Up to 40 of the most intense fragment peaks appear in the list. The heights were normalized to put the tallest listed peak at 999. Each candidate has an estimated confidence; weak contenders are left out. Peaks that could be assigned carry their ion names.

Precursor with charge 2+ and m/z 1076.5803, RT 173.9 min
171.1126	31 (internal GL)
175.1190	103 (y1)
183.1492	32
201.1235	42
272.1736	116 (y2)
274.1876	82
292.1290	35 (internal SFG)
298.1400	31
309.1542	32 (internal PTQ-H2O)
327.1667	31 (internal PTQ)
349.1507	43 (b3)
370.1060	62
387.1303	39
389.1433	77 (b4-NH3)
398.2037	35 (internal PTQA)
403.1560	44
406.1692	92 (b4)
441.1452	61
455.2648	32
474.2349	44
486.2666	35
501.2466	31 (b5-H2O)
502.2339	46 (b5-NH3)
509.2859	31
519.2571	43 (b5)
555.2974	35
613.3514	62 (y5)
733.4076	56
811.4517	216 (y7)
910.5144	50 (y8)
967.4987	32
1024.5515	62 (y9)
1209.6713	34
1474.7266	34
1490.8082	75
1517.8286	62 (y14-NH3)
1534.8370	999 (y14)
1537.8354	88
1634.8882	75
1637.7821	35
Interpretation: NSFGLVPTQALNVPTPLMPR [high]
Chemical formula: C97H158N26O27S; Monoisotopic mass: 2151.1510 Da; Precursor error: -2.3 ppm; Share of listed intensity explained: 68%; Source protein: AP complex subunit beta (A0A3Q0KED0); Location: 805-824; Organism: Schistosoma mansoni; Neutral mass: 2151.146 Da

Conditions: The origin of the sample is Schistosoma mansoni. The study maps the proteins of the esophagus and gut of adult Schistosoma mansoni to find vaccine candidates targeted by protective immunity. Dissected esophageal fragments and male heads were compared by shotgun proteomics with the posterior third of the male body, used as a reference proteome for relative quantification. Sample details: material: male head; time: adult, 45 days after mouse infection; sex: male. Digest: trypsin.